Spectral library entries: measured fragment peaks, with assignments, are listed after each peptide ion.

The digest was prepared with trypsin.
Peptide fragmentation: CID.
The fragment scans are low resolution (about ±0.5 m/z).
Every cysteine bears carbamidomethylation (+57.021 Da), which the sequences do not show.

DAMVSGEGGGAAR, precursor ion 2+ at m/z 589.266
```text
273.0  10
318.1  24 b3+
324.9  14
417.1  25 b4+
426.4  11
431.1  13 y5+
487.1  13
488.2  26 y6+
496.4  17 y11++
504.2  12 b5+
507.0  14
509.0  10
531.1  15
532.2  10
536.8  35
541.0  12
543.2  12 b6-H2O+
545.2  12
547.9  17
548.8  15
552.1  10
553.3  12
554.2  17
556.9  22
558.5  10
562.4  13
568.8  12
571.1  97
572.1  94
572.8  14
579.9  100 p-H2O++
580.8  32
674.2  19 y8+
693.0  11
761.4  75 y9+
762.3  25 y9+ isotope
860.4  17 y10+
861.3  10
932.4  10 b11+
950.4  10
```
Conf.: very strong, 99%

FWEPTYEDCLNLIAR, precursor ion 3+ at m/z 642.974
```text
246.1  30 y2+
359.2  43 y3+
463.1  33 b3+
472.3  30 y4+
512.3  25
543.2  20
552.1  18 y9++
552.8  18
569.2  15 y5-NH3+
585.3  25
586.3  61 y5+
587.4  26 y5+ isotope
607.3  36
608.2  23
614.9  22 b9++
616.2  38
625.1  39
625.9  48
627.1  16
630.9  28
631.8  18
633.1  18
634.0  64 y10++
634.8  18
662.4  15 b10-H2O++
699.4  27 y6+
700.4  26
728.0  16
733.0  56 y12++
785.0  100 b12++
797.6  18 y13++
814.5  17
824.3  36 b6+
825.3  17 b6+ isotope
841.5  71 b13++
876.8  20 b14++
877.7  18
914.5  25
953.3  16 b7+
1027.5  23
```
Conf.: very strong, 99%

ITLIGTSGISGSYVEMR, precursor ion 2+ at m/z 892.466
```text
697.4  20 y5+
702.6  20
725.4  17 b8-H2O+
728.7  20
729.4  16
762.5  20
785.5  37 y15++
816.5  19
820.2  18
824.8  16
838.4  42
839.5  20
841.4  74 y7+
842.5  21 y7+ isotope
851.2  32
851.9  26
853.6  17
856.5  41 b9+
857.4  46
858.5  17
860.9  16
865.7  28
866.8  19
870.9  16
872.0  17
873.2  19
874.5  73
875.4  38
880.6  24
882.7  26
883.6  68 p-H2O++
925.5  18 b10-H2O+
928.4  100 y8+
929.4  21 y8+ isotope
963.4  22
1098.6  41 y10+
1185.6  26 y11+
1286.6  19 y12+
1343.6  48 y13+
1344.6  16 y13+ isotope
```
Conf.: very strong, 99%